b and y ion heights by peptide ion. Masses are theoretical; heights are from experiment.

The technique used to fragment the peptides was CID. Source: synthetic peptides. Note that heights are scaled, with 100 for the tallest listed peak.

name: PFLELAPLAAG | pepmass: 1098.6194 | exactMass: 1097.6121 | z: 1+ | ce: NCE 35
358.213 2% (b3+) | 428.250 8% (y5+) | 487.255 6% (b4+) | 499.287 3% (y6+) | 600.339 7% (b5+) | 612.372 1% (y7+)
671.376 64% (b6+) | 768.429 7% (b7+) | 881.513 19% (b8+) | 952.550 80% (b9+) | 1023.587 100% (b10+)
$$$$

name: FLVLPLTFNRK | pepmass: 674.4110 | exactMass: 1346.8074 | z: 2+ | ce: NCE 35
261.160 25% (b2+) | 360.228 29% (b3+) | 417.257 1% (y3+) | 438.259 15% (y7++) | 473.312 6% (b4+) | 494.801 18% (y8++)
544.335 17% (y9++) | 564.325 4% (y4+) | 570.365 1% (b5+) | 600.877 3% (y10++) | 665.373 10% (y5+) | 778.457 3% (y6+)
875.510 100% (y7+) | 988.594 14% (y8+) | 1087.662 8% (y9+)
$$$$

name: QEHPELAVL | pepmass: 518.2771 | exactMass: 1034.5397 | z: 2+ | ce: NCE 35
231.170 7% (y2+) | 258.108 1% (b2+) | 395.167 2% (b3+) | 403.196 15% (b7++) | 452.730 100% (b8++) | 621.263 1% (b5+)
641.387 2% (y6+) | 734.347 4% (b6+) | 805.384 32% (b7+) | 904.452 26% (b8+)
$$$$

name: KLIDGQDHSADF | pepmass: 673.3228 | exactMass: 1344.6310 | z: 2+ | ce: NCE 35
242.186 3% (b2+) | 281.113 6% (y2+) | 355.270 7% (b3+) | 410.167 2% (y7++) | 438.678 2% (y8++) | 454.235 11% (b8++)
470.297 36% (b4+) | 496.191 1% (y9++) | 497.751 17% (b9++) | 527.319 1% (b5+) | 533.270 24% (b10++) | 552.733 2% (y10++)
576.241 16% (y5+) | 590.783 100% (b11++) | 609.275 8% (y11++) | 655.377 70% (b6+) | 691.268 7% (y6+) | 770.404 15% (b7+)
876.348 46% (y8+) | 907.463 17% (b8+) | 991.375 21% (y9+) | 994.495 5% (b9+) | 1065.532 3% (b10+) | 1104.459 17% (y10+)
1217.543 11% (y11+)
$$$$

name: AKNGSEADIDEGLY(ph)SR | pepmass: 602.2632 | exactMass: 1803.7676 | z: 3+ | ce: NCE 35
175.119 4% (y1+) | 186.106 2% (b4++) | 200.139 4% (b2+) | 229.622 5% (b5++) | 262.151 17% (y2+) | 294.143 6% (b6++)
309.636 5% (y4++) | 314.182 4% (b3+) | 338.147 15% (y5++) | 371.204 3% (b4+) | 387.175 10% (b8++) | 402.668 16% (y6++)
443.717 12% (b9++) | 458.236 12% (b5+) | 460.181 32% (y7++) | 501.230 33% (b10++) | 505.181 100% (y3+) | 516.724 17% (y8++)
565.752 36% (b11++) | 574.237 29% (y9++) | 587.278 27% (b6+) | 594.262 59% (b12++) | 609.756 1% (y10++) | 618.265 30% (y4+)
650.804 46% (b13++) | 658.315 12% (b7+) | 674.277 5% (y11++) | 675.286 91% (y5+) | 717.793 5% (y12++) | 746.304 6% (y13++)
772.319 26% (b14++) | 773.342 25% (b8+) | 803.325 28% (y14++) | 804.329 19% (y6+) | 815.835 7% (b15++) | 867.373 3% (y15++)
886.427 18% (b9+) | 919.356 24% (y7+) | 1001.453 16% (b10+) | 1130.496 6% (b11+) | 1187.517 2% (b12+)
$$$$

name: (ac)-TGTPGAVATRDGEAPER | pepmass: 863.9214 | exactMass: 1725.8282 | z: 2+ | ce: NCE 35
302.135 3% (b3+) | 401.214 8% (y3+) | 456.209 3% (b5+) | 465.225 1% (y8++) | 472.251 73% (y4+) | 515.749 1% (y9++)
527.246 1% (b6+) | 551.268 2% (y10++) | 601.294 4% (y5+) | 626.314 1% (b7+) | 636.321 3% (y12++) | 658.315 100% (y6+)
664.831 2% (y13++) | 713.358 21% (y14++) | 763.882 3% (y15++) | 773.342 11% (y7+) | 792.392 4% (y16++) | 954.500 9% (b10+)
1069.527 95% (b11+) | 1126.549 2% (b12+) | 1255.591 56% (b13+) | 1326.628 11% (b14+) | 1552.724 18% (b16+)
$$$$

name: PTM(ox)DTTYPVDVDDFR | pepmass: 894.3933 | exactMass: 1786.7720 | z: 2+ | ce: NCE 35
322.187 5% (y2+) | 346.143 2% (b3+) | 437.214 5% (y3+) | 461.170 9% (b4+) | 552.241 7% (y4+) | 562.218 4% (b5+)
563.264 2% (y9++) | 651.310 12% (y5+) | 663.265 3% (b6+) | 766.337 10% (y6+) | 795.343 2% (y13++) | 826.329 17% (b7+)
845.867 2% (y14++) | 865.405 3% (y7+) | 962.458 100% (y8+) | 1022.450 3% (b9+) | 1125.521 28% (y9+) | 1137.477 5% (b10+)
1226.569 14% (y10+) | 1236.545 3% (b11+) | 1327.616 8% (y11+) | 1351.572 2% (b12+) | 1442.643 4% (y12+) | 1466.599 3% (b13+)
1589.679 2% (y13+)
$$$$

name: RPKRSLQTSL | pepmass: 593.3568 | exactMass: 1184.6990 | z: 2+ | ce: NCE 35
254.161 16% (b2+) | 369.740 5% (b6++) | 382.256 16% (b3+) | 433.770 21% (b7++) | 448.240 11% (y4+) | 466.780 16% (y8++)
484.293 11% (b8++) | 515.306 37% (y9++) | 527.809 74% (b9++) | 538.357 26% (b4+) | 561.324 32% (y5+) | 648.356 11% (y6+)
804.457 11% (y7+) | 932.552 16% (y8+) | 1029.605 100% (y9+)
$$$$

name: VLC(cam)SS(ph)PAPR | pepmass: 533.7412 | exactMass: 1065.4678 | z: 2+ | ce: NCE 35
175.119 6% (y1+) | 213.160 7% (b2+) | 272.172 15% (y2+) | 304.134 2% (y5++) | 343.209 2% (y3+) | 373.190 7% (b3+)
427.665 26% (y7++) | 440.262 27% (y4+) | 484.207 100% (y8++) | 607.260 10% (y5+) | 627.221 3% (b5+) | 694.292 7% (y6+)
795.311 2% (b7+) | 854.323 18% (y7+) | 892.363 5% (b8+)
$$$$

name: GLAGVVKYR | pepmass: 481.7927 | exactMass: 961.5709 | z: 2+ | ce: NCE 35
171.113 8% (b2+) | 175.119 3% (y1+) | 242.150 4% (b3+) | 283.176 2% (y4++) | 299.171 7% (b4+) | 332.711 2% (y5++)
338.182 14% (y2+) | 361.221 34% (y6++) | 396.740 100% (y7++) | 398.240 12% (b5+) | 453.282 6% (y8++) | 466.277 23% (y3+)
497.308 4% (b6+) | 565.346 67% (y4+) | 664.414 12% (y5+) | 721.436 27% (y6+) | 788.466 3% (b8+) | 792.473 26% (y7+)
$$$$

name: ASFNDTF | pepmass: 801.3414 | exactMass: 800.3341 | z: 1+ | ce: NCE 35
420.188 9% (b4+) | 496.204 7% (y4+) | 535.215 41% (b5+) | 636.262 100% (b6+) | 643.272 17% (y5+) | 730.304 3% (y6+)
$$$$

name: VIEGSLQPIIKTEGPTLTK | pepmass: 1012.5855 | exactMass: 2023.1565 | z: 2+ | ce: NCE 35
342.202 2% (b3+) | 361.245 1% (y3+) | 486.256 2% (b5+) | 559.345 4% (y5+) | 599.340 5% (b6+) | 600.864 1% (y11++)
616.366 15% (y6+) | 640.385 2% (b12++) | 649.390 4% (y12++) | 704.906 6% (b13++) | 713.419 2% (y13++) | 727.398 12% (b7+)
733.417 1% (b14++) | 745.409 5% (y7+) | 769.961 10% (y14++) | 813.477 7% (y15++) | 824.451 4% (b8+) | 841.988 18% (y16++)
846.457 15% (y8+) | 889.009 1% (b17++) | 906.509 21% (y17++) | 937.535 6% (b9+) | 939.533 3% (b18++) | 963.051 5% (y18++)
974.552 22% (y9+) | 1050.619 8% (b10+) | 1087.636 8% (y10+) | 1200.720 4% (y11+) | 1279.762 9% (b12+) | 1297.773 100% (y12+)
1408.805 18% (b13+) | 1425.831 14% (y13+) | 1465.826 2% (b14+) | 1538.915 3% (y14+) | 1625.947 2% (y15+) | 1682.969 3% (y16+)
1777.011 1% (b17+) | 1812.011 1% (y17+)
$$$$

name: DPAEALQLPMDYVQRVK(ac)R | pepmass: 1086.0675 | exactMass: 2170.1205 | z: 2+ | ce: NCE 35
723.898 2% (y11++) | 725.346 1% (b7+) | 838.430 4% (b8+) | 879.988 6% (y14++) | 944.509 1% (y15++) | 980.028 3% (y16++)
990.584 12% (y7+) | 1028.554 100% (y17++) | 1066.524 2% (b10+) | 1333.704 2% (y10+)
$$$$

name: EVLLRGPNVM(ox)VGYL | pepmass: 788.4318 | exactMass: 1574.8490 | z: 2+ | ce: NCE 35
229.118 1% (b2+) | 295.165 5% (y2+) | 342.202 4% (b3+) | 352.187 5% (y3+) | 383.235 2% (b7++) | 440.256 1% (b8++)
451.255 9% (y4+) | 455.286 2% (b4+) | 489.790 1% (b9++) | 561.292 3% (y10++) | 563.308 8% (b10++) | 598.291 23% (y5+)
611.388 26% (b5+) | 612.842 13% (b11++) | 617.834 5% (y11++) | 641.353 19% (b12++) | 668.409 9% (b6+) | 674.376 20% (y12++)
697.359 7% (y6+) | 722.884 100% (b13++) | 723.911 65% (y13++) | 765.462 11% (b7+) | 879.505 6% (b8+) | 908.455 8% (y8+)
965.476 26% (y9+) | 978.573 31% (b9+) | 1121.577 13% (y10+) | 1125.609 21% (b10+) | 1224.677 20% (b11+) | 1234.661 9% (y11+)
1281.698 8% (b12+) | 1347.745 3% (y12+)
$$$$